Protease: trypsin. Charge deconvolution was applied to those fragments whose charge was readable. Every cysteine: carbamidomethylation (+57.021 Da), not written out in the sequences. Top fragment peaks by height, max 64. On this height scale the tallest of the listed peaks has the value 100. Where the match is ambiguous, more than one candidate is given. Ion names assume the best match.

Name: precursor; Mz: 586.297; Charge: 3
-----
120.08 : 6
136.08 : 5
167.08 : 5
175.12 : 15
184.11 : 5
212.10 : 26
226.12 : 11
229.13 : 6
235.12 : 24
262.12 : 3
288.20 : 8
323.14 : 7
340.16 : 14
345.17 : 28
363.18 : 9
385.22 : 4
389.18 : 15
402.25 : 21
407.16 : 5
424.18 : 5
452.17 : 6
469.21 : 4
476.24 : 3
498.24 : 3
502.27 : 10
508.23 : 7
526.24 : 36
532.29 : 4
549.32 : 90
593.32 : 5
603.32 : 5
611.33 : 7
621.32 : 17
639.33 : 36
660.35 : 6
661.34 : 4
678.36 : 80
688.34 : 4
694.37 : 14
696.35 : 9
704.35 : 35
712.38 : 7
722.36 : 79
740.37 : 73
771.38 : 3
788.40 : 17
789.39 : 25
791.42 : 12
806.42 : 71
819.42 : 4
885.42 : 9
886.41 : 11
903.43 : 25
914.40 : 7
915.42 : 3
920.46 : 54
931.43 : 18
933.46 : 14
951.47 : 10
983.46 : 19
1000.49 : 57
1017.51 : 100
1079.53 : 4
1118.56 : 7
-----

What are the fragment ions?
175.12 -> y1 +R, 288.20 -> y2 +I, 402.25 -> y3 +N, 549.32 -> y4 +F, 678.36 -> y5 +E, 806.42 -> y6 +Q, 920.46 -> y7 +N, 1017.51 -> y8 +P, 1118.56 -> y9 +T, 235.12 -> b2 +HP, 363.18 -> b3 +Q, 526.24 -> b4 +Y, 639.33 -> b5 +L, 740.37 -> b6 +T, 951.47 -> b8 +PN, 476.24 -> b8²⁺, 1079.53 -> b9 +Q, 385.22 -> y3-NH3, 532.29 -> y4-NH3, 660.35 -> y5-H2O, 788.40 -> y6-H2O, 789.39 -> y6-NH3, 903.43 -> y7-NH3, 1000.49 -> y8-NH3, 345.17 -> b3-H2O, 508.23 -> b4-H2O, 621.32 -> b5-H2O, 722.36 -> b6-H2O, 819.42 -> b7-H2O, 933.46 -> b8-H2O, 498.24 -> a4, 611.33 -> a5, 712.38 -> a6, 184.11 -> internal PN-CO, 212.10 -> internal PN, 226.12 -> internal PQ, 262.12 -> internal FN, 340.16 -> internal PNQ, 389.18 -> internal PQY, 469.21 -> internal PNQE, 502.27 -> internal PQYL, 603.32 -> internal PQYLT, 120.08 -> immonium F, 136.08 -> immonium Y

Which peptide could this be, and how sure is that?
HPQYLTPNQEFNIR (confident)